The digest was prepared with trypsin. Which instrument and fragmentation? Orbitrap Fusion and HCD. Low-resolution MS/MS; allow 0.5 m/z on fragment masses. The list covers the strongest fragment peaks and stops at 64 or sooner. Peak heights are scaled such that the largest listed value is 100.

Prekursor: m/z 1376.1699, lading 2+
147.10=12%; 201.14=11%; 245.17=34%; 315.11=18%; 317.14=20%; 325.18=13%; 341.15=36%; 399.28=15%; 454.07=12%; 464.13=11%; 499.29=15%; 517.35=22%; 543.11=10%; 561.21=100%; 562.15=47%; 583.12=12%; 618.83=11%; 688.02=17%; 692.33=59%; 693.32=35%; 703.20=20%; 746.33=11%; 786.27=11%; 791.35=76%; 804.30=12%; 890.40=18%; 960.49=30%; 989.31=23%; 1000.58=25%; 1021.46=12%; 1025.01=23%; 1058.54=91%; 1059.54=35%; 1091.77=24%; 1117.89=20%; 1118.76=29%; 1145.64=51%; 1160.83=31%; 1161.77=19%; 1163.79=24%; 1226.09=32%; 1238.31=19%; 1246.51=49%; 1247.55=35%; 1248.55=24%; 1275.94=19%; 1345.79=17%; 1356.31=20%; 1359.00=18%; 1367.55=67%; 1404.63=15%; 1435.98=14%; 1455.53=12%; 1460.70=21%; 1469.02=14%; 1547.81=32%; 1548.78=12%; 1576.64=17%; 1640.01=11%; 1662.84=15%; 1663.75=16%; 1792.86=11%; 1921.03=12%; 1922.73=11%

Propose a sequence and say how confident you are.
TVTSQWKEEDSTLTSPAVVMPTMGR (0.99)

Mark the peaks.
* 201.14 = b2
* 464.13 = y4
* 499.29 = b5-H2O
* 517.35 = b5
* 561.21 = y5
* 562.15 = y5+i
* 692.33 = y6
* 703.20 = b6
* 791.35 = y7
* 890.40 = y8
* 960.49 = b8
* 1025.01 = y19(2+)
* 1058.54 = y10
* 1059.54 = y10+i
* 1145.64 = y11
* 1246.51 = y12
* 1247.55 = y12+i
* 1367.55 = prec-H2O(2+)
* 1460.70 = y14
* 1547.81 = y15
* 1548.78 = y15+i
* 1662.84 = y16
* 1663.75 = y16+i
* 1921.03 = y18